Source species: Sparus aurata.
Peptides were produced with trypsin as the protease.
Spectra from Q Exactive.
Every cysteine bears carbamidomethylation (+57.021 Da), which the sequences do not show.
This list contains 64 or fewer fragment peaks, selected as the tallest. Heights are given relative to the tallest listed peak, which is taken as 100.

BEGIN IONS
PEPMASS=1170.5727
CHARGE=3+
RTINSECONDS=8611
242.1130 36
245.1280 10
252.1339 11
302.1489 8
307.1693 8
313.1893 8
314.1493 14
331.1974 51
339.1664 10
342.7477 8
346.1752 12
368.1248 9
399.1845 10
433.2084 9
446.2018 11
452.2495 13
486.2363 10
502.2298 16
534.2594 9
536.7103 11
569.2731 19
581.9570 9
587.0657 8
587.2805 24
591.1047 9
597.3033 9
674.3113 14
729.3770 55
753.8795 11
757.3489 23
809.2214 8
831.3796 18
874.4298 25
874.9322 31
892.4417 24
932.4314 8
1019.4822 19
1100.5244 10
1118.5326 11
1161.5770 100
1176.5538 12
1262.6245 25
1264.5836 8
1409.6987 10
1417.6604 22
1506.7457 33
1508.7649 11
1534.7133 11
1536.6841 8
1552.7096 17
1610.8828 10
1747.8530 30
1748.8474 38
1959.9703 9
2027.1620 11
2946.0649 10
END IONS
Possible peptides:
* ETGPYQVELTYDGVPIPGSPFTPTAYPVSDPSK [good]
PTMs: none
Molecular formula: C161H237N35O53
Monoisotopic mass: 3508.6926 Da
Precursor mass error: +1.0 ppm
Intensity explained: 68%
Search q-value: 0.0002
Measured neutral mass: 3508.696 Da
Order not fixed by the main ion series: E1-T10, Y11-V14, P15-I16, P17-S19, P23-A25, P27-D30, P31-K33
Fragment assignments: 242.1130 -> internal PGS, 245.1280 -> internal PF, 313.1893 -> y3-H2O, 331.1974 -> y3, 339.1664 -> internal PGSP, 346.1752 -> internal PFT, 399.1845 -> internal PVSD, 433.2084 -> internal SPFT, 446.2018 -> internal GPYQ, 452.2495 -> internal PIPGS, 486.2363 -> internal PGSPF, 587.2805 -> internal PGSPFT, 729.3770 -> y7, 753.8795 -> y14++, 757.3489 -> b7-H2O, 874.4298 -> y17++, 874.9322 -> y17++ M+1, 892.4417 -> y8, 1100.5244 -> b10-H2O, 1118.5326 -> b10, 1161.5770 -> y11, 1262.6245 -> y12, 1264.5836 -> b11-NH3, 1409.6987 -> y13, 1506.7457 -> y14, 1534.7133 -> b14-H2O, 1552.7096 -> b14, 1747.8530 -> y17, 1748.8474 -> y17 M+1